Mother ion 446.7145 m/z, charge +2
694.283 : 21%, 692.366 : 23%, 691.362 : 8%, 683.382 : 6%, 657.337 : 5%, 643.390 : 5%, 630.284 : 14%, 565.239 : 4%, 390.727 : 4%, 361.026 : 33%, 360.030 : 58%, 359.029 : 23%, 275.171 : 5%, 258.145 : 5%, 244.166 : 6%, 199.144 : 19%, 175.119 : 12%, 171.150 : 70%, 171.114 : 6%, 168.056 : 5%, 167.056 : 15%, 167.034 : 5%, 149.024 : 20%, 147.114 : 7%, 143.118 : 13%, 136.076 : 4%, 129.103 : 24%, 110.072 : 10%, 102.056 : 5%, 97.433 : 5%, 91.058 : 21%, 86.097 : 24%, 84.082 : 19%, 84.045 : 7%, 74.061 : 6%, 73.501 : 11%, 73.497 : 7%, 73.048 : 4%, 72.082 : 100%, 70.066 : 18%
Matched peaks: 175.119 y1 +R, 565.239 y4 +EM[Oxidation]N, 694.283 y5 +E, 199.144 b2 +VV, 630.284 y5-CH4SO, 171.150 a2, 72.082 Imm-V, 84.045 Imm-E-H2O, 102.056 Imm-E
Plausible peptides: {"VVEEM[Oxidation]NR": "99%"}
Mods: oxidation on M5
Formula: C35H61N11O14S
Calculated monoisotopic mass: 891.4120 Da
Precursor error: +2.7 ppm
Share of listed intensity explained: 38%
Cleavages seen: 3 of 6
From protein: Dipeptidase 3 (Dpep3, Q9DA79)
Location: 251-257
Stretches of unproven order: E4-N6

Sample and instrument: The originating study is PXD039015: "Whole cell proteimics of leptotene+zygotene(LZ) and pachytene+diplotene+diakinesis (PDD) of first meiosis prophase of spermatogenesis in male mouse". The sample analysed here came from Mus musculus. The protease used was trypsin. MS instrument: Q Exactive Plus | fragmentation: HCD.